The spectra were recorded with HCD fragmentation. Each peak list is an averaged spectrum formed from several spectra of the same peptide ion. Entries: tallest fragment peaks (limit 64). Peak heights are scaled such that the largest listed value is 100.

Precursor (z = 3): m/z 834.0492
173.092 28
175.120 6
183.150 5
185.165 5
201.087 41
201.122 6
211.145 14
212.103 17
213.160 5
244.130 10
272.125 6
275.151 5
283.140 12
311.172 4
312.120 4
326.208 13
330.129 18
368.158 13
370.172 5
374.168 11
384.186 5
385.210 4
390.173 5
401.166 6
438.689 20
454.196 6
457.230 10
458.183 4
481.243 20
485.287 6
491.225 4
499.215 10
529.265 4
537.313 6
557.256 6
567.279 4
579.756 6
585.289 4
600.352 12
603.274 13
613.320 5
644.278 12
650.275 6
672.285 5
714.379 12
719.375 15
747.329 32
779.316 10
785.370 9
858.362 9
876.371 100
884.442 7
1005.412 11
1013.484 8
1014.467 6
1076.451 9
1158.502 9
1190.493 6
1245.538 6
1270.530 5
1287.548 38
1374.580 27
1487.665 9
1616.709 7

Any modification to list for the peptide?
Yes. Mods: glutathionylation on C20.

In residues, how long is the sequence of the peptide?
21 amino acid residues.

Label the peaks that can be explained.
[(173.092, "a2"), (175.120, "y1"), (185.165, "int(LV-CO)"), (201.087, "b2"), (201.122, "int(IS)"), (212.103, "int(PN)"), (213.160, "int(LV)"), (272.125, "int(GVD)"), (283.140, "int(PNA)"), (312.120, "b3-H2O"), (330.129, "b3"), (370.172, "int(SPNA)"), (385.210, "int(GVDL)"), (401.166, "b4"), (438.689, "y5²⁺"), (457.230, "int(DLVE)"), (529.265, "a6"), (557.256, "b6"), (644.278, "y9²⁺"), (672.285, "b7"), (779.316, "y4"), (785.370, "b8"), (876.371, "y5"), (884.442, "b9"), (1005.412, "y6"), (1013.484, "b10"), (1076.451, "y7"), (1190.493, "y8"), (1270.530, "y9-NH3"), (1287.548, "y9"), (1374.580, "y10"), (1487.665, "y11"), (1616.709, "y12")]

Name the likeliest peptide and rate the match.
AEEAGVDLVEISPNAEPPVC(+305.07)R
Probability correct: 99%

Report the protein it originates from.
Translation initiation factor IF-3 (infC, P0A707), residues 46 to 66.

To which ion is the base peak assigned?
m/z 876.371 is labelled y5, which refers to the last 5 residues (PPVCR), charge 1+.